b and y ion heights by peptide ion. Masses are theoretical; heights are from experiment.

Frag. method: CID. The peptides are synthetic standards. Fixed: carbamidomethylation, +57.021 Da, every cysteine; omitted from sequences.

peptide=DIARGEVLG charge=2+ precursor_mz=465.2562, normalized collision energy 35
189.12 8 y2
229.12 3 b2
288.19 2 y3
371.20 5 b7^2
427.74 100 b8^2
456.26 7 b4
642.32 5 b6
701.39 8 y7
741.39 38 b7

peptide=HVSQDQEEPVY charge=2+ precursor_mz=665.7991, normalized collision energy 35
281.15 3 y2
378.20 36 y3
452.23 1 b4
477.20 1 b8^2
507.24 5 y4
525.73 33 b9^2
567.25 5 b5
575.26 74 b10^2
695.31 4 b6
764.35 2 y6
824.35 13 b7
879.37 1 y7
953.40 100 b8
1007.43 7 y8
1149.52 9 b10

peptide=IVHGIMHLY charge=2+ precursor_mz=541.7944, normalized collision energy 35
182.08 3 y1
213.16 2 b2
295.17 8 y2
350.22 11 b3
394.72 19 b7^2
407.24 3 b4
432.22 3 y3
435.72 100 y7^2
451.26 31 b8^2
485.25 8 y8^2
520.32 4 b5
563.26 4 y4
651.36 3 b6
676.35 2 y5
733.37 19 y6
788.42 11 b7
870.43 11 y7
901.51 3 b8

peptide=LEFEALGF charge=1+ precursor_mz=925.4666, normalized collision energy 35
390.20 5 b3
407.23 2 y4
519.24 5 b4
536.27 2 y5
590.28 36 b5
683.34 9 y6
703.37 100 b6
760.39 57 b7

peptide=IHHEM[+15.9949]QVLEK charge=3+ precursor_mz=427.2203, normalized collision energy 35
147.11 14 y1
195.12 4 y3^2
244.66 2 y4^2
251.15 19 b2
259.13 9 b4^2
276.16 12 y2
308.69 4 y5^2
332.65 25 b5^2
382.20 17 y6^2
388.21 27 b3
389.24 65 y3
396.68 36 b6^2
446.73 60 y7^2
488.31 33 y4
502.75 31 b8^2
515.26 32 y8^2
517.25 12 b4
567.27 53 b9^2
583.78 100 y9^2
616.37 19 y5
664.29 5 b5
763.40 5 y6
792.35 4 b6
891.41 5 b7
892.44 4 y7

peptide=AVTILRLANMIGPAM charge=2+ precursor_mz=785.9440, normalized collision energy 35
318.15 11 y3
375.17 44 y4
419.78 1 b8^2
488.25 15 y5
498.33 2 b5
542.32 2 b10^2
593.83 3 y11^2
598.86 2 b11^2
619.29 18 y6
627.37 3 b12^2
650.37 22 y12^2
654.43 16 b6
675.90 6 b13^2
700.89 4 y13^2
711.42 20 b14^2
733.34 34 y7
750.43 3 y14^2
767.51 28 b7
804.37 4 y8
838.55 36 b8
917.46 6 y9
952.59 19 b9
1073.56 4 y10
1083.63 25 b10
1196.72 100 b11
1253.74 18 b12

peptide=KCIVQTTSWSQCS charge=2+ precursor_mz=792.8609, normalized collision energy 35
266.08 11 y2
289.13 2 b2
394.14 6 y3
402.22 7 b3
416.22 4 b7^2
459.74 2 b8^2
481.17 18 y4
501.29 22 b4
596.29 6 b10^2
629.34 23 b5
660.32 13 b11^2
667.25 15 y5
730.39 26 b6
740.34 100 b12^2
754.28 27 y6
831.44 28 b7
855.33 13 y7
918.47 17 b8
956.38 23 y8
1084.44 23 y9
1104.55 38 b9
1183.50 11 y10
1191.58 16 b10
1319.64 26 b11
1456.62 2 y12

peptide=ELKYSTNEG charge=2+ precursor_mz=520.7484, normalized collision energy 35
205.08 22 y2
243.13 13 b2
319.12 39 y3
371.23 13 b3
399.69 9 y7^2
418.71 4 b7^2
420.17 43 y4
456.23 43 y8^2
483.23 100 b8^2
507.20 61 y5
534.29 13 b4
621.32 17 b5
670.27 74 y6
722.37 22 b6
798.36 65 y7
836.41 22 b7